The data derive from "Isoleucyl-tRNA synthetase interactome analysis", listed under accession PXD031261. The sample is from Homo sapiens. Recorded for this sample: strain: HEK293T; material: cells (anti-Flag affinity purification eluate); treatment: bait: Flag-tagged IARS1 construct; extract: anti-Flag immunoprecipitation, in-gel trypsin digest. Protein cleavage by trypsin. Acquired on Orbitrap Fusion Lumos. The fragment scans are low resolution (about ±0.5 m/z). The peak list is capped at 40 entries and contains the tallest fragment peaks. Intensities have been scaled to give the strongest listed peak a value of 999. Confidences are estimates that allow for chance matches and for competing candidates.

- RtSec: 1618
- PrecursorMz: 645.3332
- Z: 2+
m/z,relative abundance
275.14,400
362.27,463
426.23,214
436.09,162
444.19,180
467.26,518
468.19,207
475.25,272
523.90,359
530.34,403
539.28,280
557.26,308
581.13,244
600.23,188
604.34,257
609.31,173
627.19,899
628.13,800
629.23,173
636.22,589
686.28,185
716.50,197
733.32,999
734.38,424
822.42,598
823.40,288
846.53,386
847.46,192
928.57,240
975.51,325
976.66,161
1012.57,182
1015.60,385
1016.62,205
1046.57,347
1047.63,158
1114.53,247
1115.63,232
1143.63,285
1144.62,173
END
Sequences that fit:
#1 GSVAELEELSGAK, 99%
Error: +0.6 ppm
Explained intensity: 59%
Backbone bonds with an ion: 9 of 12
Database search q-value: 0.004
Source protein: Isoleucine--tRNA ligase, cytoplasmic (IARS1, P41252)
Position in protein: 482-494
Neutral mass: 1288.652 Da
Order not fixed by the main ion series: G1-V3, G11-A12
Fragment assignments: 275.14 = y3+ | 362.27 = y4+ | 426.23 = b5-H2O+ | 444.19 = b5+ | 475.25 = y5+ | 523.90 = y10++ | 539.28 = b6-H2O+ | 557.26 = b6+ | 604.34 = y6+ | 636.22 = parent-H2O++ | 686.28 = b7+ | 733.32 = y7+ | 734.38 = y7+ isotope | 846.53 = y8+ | 847.46 = y8+ isotope | 928.57 = b9+ | 975.51 = y9+ | 976.66 = y9+ isotope | 1015.60 = b10+ | 1016.62 = b10+ isotope | 1046.57 = y10+ | 1047.63 = y10+ isotope | 1143.63 = b12+ | 1144.62 = b12+ isotope